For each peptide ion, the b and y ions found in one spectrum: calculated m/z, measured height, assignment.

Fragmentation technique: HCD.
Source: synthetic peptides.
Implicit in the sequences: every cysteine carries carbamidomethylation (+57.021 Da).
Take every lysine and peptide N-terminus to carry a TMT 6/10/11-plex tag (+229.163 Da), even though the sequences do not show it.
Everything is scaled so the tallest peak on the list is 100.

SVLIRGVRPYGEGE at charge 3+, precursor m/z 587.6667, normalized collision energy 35
148.060 50% y1
205.082 100% y2
317.202 12% b1
391.146 6% y4
399.774 61% b5^2+
416.271 44% b2
428.284 9% b6^2+
477.819 8% b7^2+
529.355 70% b3
555.869 33% b8^2+
642.439 24% b4
651.262 33% y6
714.438 5% b11^2+
722.899 15% y13^2+
807.363 8% y7
963.453 42% y9

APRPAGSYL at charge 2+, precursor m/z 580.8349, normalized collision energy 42
132.102 14% y1
295.165 30% y2
301.207 100% b1
326.211 3% b4^2+
361.729 5% b5^2+
390.240 8% b6^2+
433.756 20% b7^2+
515.288 16% b8^2+
554.361 7% b3
607.309 41% y6
779.473 2% b6
860.462 45% y8
866.505 5% b7

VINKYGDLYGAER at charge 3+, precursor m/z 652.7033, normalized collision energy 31
175.119 45% y1
329.239 18% b1
457.315 9% b4^2+
538.847 9% b5^2+
624.871 100% b7^2+
681.413 18% b8^2+
708.367 55% y6
757.894 9% y11^2+
762.945 18% b9^2+
791.456 18% b10^2+
814.436 27% y12^2+
826.974 18% b11^2+
891.496 36% b12^2+

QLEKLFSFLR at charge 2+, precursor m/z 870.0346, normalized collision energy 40
175.119 100% y1
288.203 29% y2
358.229 80% b1
435.271 11% y3
471.313 29% b2
522.303 16% y4
535.852 16% b5^2+
570.361 14% y7^2+
600.355 42% b3
609.387 23% b6^2+
652.903 43% b7^2+
669.372 16% y5
691.424 9% y9^2+
726.437 15% b8^2+
782.456 23% y6
782.979 14% b9^2+
957.613 27% b4
1070.697 15% b5
1139.714 28% y7
1217.766 13% b6
1268.756 18% y8
1381.840 24% y9
1564.950 38% b9

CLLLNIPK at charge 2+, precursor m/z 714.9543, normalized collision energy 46
376.276 31% y1
390.201 100% b1
473.328 89% y2
503.285 71% b2
586.413 6% y3
616.369 67% b3
700.456 3% y4
729.453 30% b4
813.540 2% y5
843.496 36% b5
956.580 1% b6

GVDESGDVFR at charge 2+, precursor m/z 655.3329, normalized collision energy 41
175.119 76% y1
287.192 24% b1
322.187 14% y2
386.260 14% b2
421.256 82% y3
501.287 54% b3
536.283 3% y4
593.304 4% y5
630.330 22% b4
680.336 18% y6
717.362 8% b5
774.383 11% b6
809.379 31% y7
889.410 100% b7
924.406 6% y8
988.478 8% b8
1023.474 3% y9

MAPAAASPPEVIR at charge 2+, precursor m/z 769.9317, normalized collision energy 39
175.119 33% y1
288.203 5% y2
355.713 2% y6^2+
361.211 100% b1
387.271 18% y3
432.248 76% b2
529.301 4% b3
554.311 4% y11^2+
600.338 16% b4
613.367 3% y5
671.375 19% b5
710.420 26% y6
742.412 21% b6
797.452 13% y7
829.444 33% b7
868.489 14% y8
939.526 11% y9
1010.563 8% y10
1107.616 72% y11
1152.592 4% b10
1178.653 28% y12
1251.661 2% b11
1364.745 4% b12

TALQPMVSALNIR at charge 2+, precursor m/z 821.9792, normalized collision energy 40
175.119 44% y1
288.203 11% y2
331.218 59% b1
402.255 100% b2
515.339 72% b3
586.367 27% y5
643.398 95% b4
673.399 14% y6
740.450 3% b5
772.468 9% y7
871.491 16% b6
903.508 8% y8
970.559 8% b7
1000.561 69% y9
1057.591 5% b8
1128.628 19% b9
1241.713 12% b10
1312.741 14% y12
1355.755 1% b11